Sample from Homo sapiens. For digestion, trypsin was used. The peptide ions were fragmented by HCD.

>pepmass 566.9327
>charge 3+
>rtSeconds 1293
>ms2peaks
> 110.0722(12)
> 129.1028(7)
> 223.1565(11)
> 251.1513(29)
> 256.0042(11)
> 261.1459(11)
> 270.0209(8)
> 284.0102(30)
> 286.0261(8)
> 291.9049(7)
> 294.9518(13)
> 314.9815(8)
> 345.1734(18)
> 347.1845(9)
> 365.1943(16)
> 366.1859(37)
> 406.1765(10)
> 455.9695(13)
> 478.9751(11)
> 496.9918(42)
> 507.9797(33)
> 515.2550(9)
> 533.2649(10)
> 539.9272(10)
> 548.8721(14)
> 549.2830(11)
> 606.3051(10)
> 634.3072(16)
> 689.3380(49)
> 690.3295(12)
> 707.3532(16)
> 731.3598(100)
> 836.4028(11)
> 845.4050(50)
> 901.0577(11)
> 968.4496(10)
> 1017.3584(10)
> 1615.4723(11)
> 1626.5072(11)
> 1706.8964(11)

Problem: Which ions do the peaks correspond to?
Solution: 533.2649 y4; 634.3072 y5 +T; 731.3598 y6 +P; 366.1859 y6 2+; 845.4050 y7 +N; 251.1513 b2 +HL; 365.1943 b3 +N; 549.2830 b5 +PS; 606.3051 b6 +G; 707.3532 b7 +T; 968.4496 b9 +M[Oxidation]N; 129.1028 y1-H2O; 515.2550 y4-H2O; 347.1845 b3-H2O; 689.3380 b7-H2O; 690.3295 b7-NH3; 345.1734 b7-H2O 2+; 223.1565 a2; 110.0722 imm. H

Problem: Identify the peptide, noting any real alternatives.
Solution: HLNPSGTM[Oxidation]NPTEQEK [99%]

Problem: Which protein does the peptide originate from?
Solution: Ninein (NIN, Q8N4C6), residues 1891 to 1905.

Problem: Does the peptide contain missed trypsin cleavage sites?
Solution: No, none.